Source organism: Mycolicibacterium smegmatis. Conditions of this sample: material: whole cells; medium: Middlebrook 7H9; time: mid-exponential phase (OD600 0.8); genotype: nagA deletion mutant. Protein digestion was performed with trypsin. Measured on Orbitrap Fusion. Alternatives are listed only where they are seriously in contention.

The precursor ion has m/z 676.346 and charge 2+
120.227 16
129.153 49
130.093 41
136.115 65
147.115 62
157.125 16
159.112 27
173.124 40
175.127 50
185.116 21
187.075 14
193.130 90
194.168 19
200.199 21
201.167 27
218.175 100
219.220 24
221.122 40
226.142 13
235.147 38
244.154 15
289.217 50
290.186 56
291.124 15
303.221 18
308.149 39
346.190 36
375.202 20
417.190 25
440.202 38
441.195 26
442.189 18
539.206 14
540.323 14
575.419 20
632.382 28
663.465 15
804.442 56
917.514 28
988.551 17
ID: DFTALGDTGVLSR - 0.90
Modified residues: none
Molecular formula: C58H94N16O21
Matched intensity: 12%
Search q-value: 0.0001
Ions assigned: 804.442 is y8; 917.514 is y9; 632.382 is y6; 417.190 is b4-H2O; 988.551 is y10